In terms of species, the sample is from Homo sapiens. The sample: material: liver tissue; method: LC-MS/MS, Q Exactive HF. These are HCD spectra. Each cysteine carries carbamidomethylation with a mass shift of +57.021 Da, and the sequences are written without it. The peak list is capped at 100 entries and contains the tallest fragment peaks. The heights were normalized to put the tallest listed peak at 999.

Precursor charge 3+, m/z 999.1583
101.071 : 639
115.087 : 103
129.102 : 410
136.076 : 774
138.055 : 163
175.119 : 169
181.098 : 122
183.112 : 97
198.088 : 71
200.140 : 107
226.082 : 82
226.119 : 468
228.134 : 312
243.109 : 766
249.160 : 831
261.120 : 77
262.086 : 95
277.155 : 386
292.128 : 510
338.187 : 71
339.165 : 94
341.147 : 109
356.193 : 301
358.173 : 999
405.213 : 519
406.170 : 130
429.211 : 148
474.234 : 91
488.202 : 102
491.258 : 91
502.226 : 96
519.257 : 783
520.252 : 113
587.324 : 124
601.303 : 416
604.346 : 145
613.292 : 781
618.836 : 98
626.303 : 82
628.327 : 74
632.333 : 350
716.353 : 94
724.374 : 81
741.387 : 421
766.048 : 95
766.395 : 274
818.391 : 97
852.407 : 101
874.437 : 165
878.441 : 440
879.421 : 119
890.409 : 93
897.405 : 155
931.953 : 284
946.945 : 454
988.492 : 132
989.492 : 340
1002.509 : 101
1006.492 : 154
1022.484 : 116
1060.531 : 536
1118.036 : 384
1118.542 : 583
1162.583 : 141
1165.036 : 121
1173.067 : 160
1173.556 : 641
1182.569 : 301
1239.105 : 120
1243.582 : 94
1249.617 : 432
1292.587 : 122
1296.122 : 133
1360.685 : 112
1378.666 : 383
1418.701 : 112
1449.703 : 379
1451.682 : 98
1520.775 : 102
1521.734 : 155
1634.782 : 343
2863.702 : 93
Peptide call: IYQNIQDGSLDLNAAESGVQHKPSAPQGG isolated at M+1, probability 85%
Calculated monoisotopic mass: 2993.4479 Da
Matched intensity: 76%
Backbone bonds with an ion: 22 of 28
Protein: Ras-related protein Rab-14 (RAB14, P61106)
Precursor neutral mass: 2994.453 Da (M+1 peak)
Stretches of unproven order: I1-Y2, G8-S9, G18-V19, P23-S24, Q27-G29
Annotation: 101.071 [immonium Q]; 136.076 [immonium Y]; 200.140 [int(NI-CO)]; 226.119 [int(PQ)]; 228.134 [int(NI)]; 243.109 [y3-H2O]; 249.160 [a2]; 261.120 [y3]; 277.155 [b2]; 292.128 [int(YQ)]; 341.147 [y4-NH3]; 356.193 [int(QNI)]; 358.173 [y4]; 405.213 [b3]; 406.170 [int(YQN)]; 429.211 [y5]; 491.258 [a4]; 502.226 [b4-NH3]; 519.257 [b4]; 604.346 [a5]; 613.292 [y7]; 632.333 [b5]; 716.353 [y15-H2O^2]; 724.374 [y8-NH3]; 741.387 [y8]; 874.437 [y18^2]; 878.441 [y9]; 931.953 [y19^2]; 988.492 [y20^2]; 989.492 [y10-NH3]; 1006.492 [y10]; 1060.531 [y22^2]; 1118.036 [y23^2]; 1118.542 [b21-H2O^2]; 1162.583 [y12]; 1173.067 [y24-H2O^2]; 1173.556 [y24-NH3^2]; 1182.569 [b22-H2O^2]; 1249.617 [y13]; 1360.685 [b12]; 1378.666 [y14]; 1449.703 [y15]; 1451.682 [b28-NH3^2]; 1520.775 [y16]; 1634.782 [y17]